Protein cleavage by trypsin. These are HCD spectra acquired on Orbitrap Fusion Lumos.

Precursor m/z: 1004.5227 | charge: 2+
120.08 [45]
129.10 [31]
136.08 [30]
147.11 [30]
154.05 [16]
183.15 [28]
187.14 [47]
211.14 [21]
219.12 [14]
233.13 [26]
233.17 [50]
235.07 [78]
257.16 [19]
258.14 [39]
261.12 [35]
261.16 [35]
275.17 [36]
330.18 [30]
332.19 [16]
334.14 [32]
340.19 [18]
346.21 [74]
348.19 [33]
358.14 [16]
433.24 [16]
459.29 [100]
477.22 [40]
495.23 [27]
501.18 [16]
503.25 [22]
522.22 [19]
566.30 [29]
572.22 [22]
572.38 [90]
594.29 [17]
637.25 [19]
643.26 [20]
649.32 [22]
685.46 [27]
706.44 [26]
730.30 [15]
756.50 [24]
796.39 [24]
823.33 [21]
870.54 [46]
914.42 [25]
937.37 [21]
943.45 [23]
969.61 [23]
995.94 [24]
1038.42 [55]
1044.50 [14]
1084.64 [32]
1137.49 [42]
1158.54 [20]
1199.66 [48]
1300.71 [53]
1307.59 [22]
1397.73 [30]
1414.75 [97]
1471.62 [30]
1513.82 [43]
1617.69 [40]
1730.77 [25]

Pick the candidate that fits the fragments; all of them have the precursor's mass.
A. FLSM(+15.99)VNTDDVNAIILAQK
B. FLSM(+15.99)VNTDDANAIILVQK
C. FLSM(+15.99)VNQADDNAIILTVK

FLSM(+15.99)VNTDDVNAIILAQK, choice A. b and y ions that find a matching peak: 18 for A, 12 for B and 9 for C.

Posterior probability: 0.99
Annotation: 147.11 y1; 275.17 y2; 346.21 y3; 459.29 y4; 572.38 y5; 685.46 y6; 756.50 y7; 870.54 y8; 969.61 y9; 1084.64 y10; 1199.66 y11; 1300.71 y12; 1414.75 y13; 1513.82 y14; 261.16 b2; 348.19 b3; 495.23 b4; 594.29 b5; 129.10 y1-H2O; 257.16 y2-H2O; 258.14 y2-NH3; 1397.73 y13-NH3; 330.18 b3-H2O; 477.22 b4-H2O; 233.17 a2; 566.30 a5; 235.07 internal SM(+15.99); 334.14 internal SM(+15.99)V; 120.08 Imm-F